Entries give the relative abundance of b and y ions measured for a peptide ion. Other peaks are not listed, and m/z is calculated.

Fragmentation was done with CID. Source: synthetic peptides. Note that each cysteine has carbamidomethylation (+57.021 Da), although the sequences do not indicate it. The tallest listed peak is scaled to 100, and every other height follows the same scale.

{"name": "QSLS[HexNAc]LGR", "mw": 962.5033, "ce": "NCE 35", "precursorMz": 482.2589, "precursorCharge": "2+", "mz": [175.119,216.098,232.140,329.182,345.224,418.230,635.336,732.377,748.420,789.399,835.452], "I": [18,18,100,58,54,9,93,13,28,3,14], "label": ["y1","b2","y2","b3","y3","y6^2+","y4","b5","y5","b6","y6"]}

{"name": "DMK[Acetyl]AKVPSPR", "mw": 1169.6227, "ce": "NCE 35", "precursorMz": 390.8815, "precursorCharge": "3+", "mz": [175.119,209.094,228.632,244.612,247.075,272.172,278.166,308.660,342.214,358.194,359.204,377.732,406.720,417.180,450.236,456.257,462.785,488.217,498.763,528.305,555.325,616.312,715.381], "I": [2,2,59,1,6,6,6,7,2,77,6,32,2,9,2,100,34,8,2,1,2,21,22], "label": ["y1","b3^2+","y4^2+","b4^2+","b2","y2","y5^2+","b5^2+","y6^2+","b6^2+","y3","y7^2+","b7^2+","b3","b8^2+","y4","y8^2+","b4","b9^2+","y9^2+","y5","b5","b6"]}

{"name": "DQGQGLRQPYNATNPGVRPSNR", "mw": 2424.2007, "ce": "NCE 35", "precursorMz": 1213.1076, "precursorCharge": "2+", "mz": [473.247,755.379,882.490,883.438,976.988,1063.054,1069.030,1091.565,1126.052,1143.554,1155.594,1257.597,1429.682,1543.725], "I": [1,2,3,3,2,1,19,3,34,2,100,2,1,5], "label": ["y4","b7","y8","b8","b18^2+","y19^2+","b20^2+","y20^2+","b21^2+","b10","y21^2+","b11","b13","b14"]}

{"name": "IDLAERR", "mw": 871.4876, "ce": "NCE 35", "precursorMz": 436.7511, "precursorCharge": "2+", "mz": [175.119,229.118,266.154,322.696,331.220,342.202,380.209,413.239,531.300,542.282,698.383], "I": [5,2,1,100,16,2,4,2,1,5,4], "label": ["y1","b2","y4^2+","y5^2+","y2","b3","y6^2+","b4","y4","b5","b6"]}

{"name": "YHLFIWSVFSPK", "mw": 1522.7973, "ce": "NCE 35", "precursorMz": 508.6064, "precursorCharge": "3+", "mz": [289.171,301.130,331.198,332.687,337.687,425.727,430.726,474.242,478.266,523.777,561.282,577.334,597.311,640.827,664.366,674.366,689.353,850.446,860.445,947.477], "I": [3,2,3,4,1,8,20,22,41,43,2,15,5,2,14,9,100,1,5,2], "label": ["y5^2+","b2","y3","y6^2+","b5^2+","y7^2+","b6^2+","b7^2+","y4","b8^2+","b4","y5","b9^2+","b10^2+","y6","b5","b11^2+","y7","b6","b7"]}

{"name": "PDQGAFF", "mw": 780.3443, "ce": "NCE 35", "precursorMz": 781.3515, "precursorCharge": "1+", "mz": [313.155,341.146,398.167,441.213,469.204,569.272,616.273,684.299], "I": [3,35,7,12,49,17,100,3], "label": ["y2","b3","b4","y4","b5","y5","b6","y6"]}

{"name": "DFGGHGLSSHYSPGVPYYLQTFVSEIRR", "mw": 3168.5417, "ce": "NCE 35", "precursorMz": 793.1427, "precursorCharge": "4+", "mz": [498.220,514.204,557.967,571.226,579.752,590.989,623.268,624.857,642.348,671.794,684.310,700.305,706.388,725.713,749.839,755.352,771.342,829.420,836.446,837.397,858.374,866.408,879.897,885.981,906.516,914.491,931.808,947.117,950.816,961.429,963.018,969.823,995.433,999.151,1006.534,1007.563,1088.065,1158.496,1245.528], "I": [13,4,5,4,15,1,30,5,12,2,3,5,4,1,14,2,5,2,55,22,2,1,4,20,1,11,7,3,6,2,100,30,5,2,56,29,26,1,3], "label": ["b10^2+","b5","y13^3+","b6","b11^2+","y14^3+","b12^2+","y10^2+","y16^3+","b13^2+","b7","b14^2+","y11^2+","y18^3+","b15^2+","b21^3+","b8","y21^3+","y13^2+","b23^3+","b9","b24^3+","b17^2+","y14^2+","y7","y15^2+","y24^3+","b26^3+","y25^3+","b18^2+","y16^2+","y26^3+","b10","b27^3+","y17^2+","y8","y18^2+","b11","b12"]}

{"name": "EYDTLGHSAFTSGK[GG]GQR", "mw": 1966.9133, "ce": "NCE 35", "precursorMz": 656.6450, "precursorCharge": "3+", "mz": [301.672,303.178,330.183,360.199,373.699,408.140,424.223,497.757,509.188,533.275,561.249,576.791,602.337,611.772,622.272,645.321,659.358,673.832,730.374,746.390,780.898,804.868,816.352,833.379,838.411,847.438,897.408,919.943,974.421,994.506,1121.490], "I": [3,3,5,15,8,1,11,6,1,1,2,5,12,3,2,100,4,14,11,18,10,4,2,1,17,9,2,2,2,3,3], "label": ["y4^2+","y2","y5^2+","y3","y6^2+","b3","y7^2+","y8^2+","b4","y9^2+","b10^2+","y10^2+","y4","b11^2+","b5","y11^2+","y5","y12^2+","y13^2+","y6","y14^2+","b14^2+","b7","b15^2+","y15^2+","y7","b16^2+","y16^2+","b9","y8","b10"]}

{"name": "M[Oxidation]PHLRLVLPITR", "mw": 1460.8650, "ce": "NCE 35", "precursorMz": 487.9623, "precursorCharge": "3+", "mz": [175.119,243.655,245.095,276.167,300.197,382.715,389.251,432.250,540.866,599.388,609.396,657.922,698.456], "I": [2,9,9,2,5,7,5,16,16,9,100,9,2], "label": ["y1","y4^2+","b2","y2","y5^2+","b6^2+","y3","b7^2+","y9^2+","y5","y10^2+","y11^2+","y6"]}

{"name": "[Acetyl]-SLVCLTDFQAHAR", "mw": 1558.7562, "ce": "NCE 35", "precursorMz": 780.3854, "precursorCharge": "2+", "mz": [243.134,246.156,342.202,383.215,454.252,473.230,502.233,529.773,582.311,609.788,615.317,659.322,716.365,729.379,831.392,844.406,945.454,978.460,1058.538,1177.556,1218.568,1314.615,1317.637,1385.652], "I": [6,8,29,16,26,2,16,5,25,43,14,33,29,67,4,50,100,5,50,9,67,12,4,9], "label": ["b2","y2","b3","y3","y4","y8^2+","b4","y9^2+","y5","y10^2+","b5","y11^2+","b6","y6","b7","y7","y8","b8","y9","b10","y10","b11","y11","b12"]}

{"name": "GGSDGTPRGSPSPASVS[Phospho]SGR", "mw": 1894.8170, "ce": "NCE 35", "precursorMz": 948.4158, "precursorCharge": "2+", "mz": [317.109,319.172,475.178,486.171,512.727,556.243,572.231,577.265,612.784,656.300,662.804,672.271,711.330,728.332,743.308,761.854,785.354,789.333,790.365,832.849,840.361,847.878,861.360,872.386,927.393,969.438,1024.446,1056.470,1111.478,1153.523,1168.499,1224.560,1311.592,1410.661,1421.653,1522.701,1577.659,1721.713], "I": [2,16,1,12,4,4,2,3,2,3,23,10,19,20,6,6,4,1,100,14,29,8,2,36,6,8,21,19,5,2,11,14,6,15,3,1,3,2], "label": ["b4","y3","b6","y4","y10^2+","y11^2+","b7","b13^2+","b14^2+","b15^2+","y13^2+","y6","y14^2+","b8","y7","y15^2+","b9","b17^2+","y16^2+","b18^2+","y8","y17^2+","b19^2+","b10","y9","b11","y10","b12","y11","b13","y12","b14","b15","b16","y14","y15","b17","b19"]}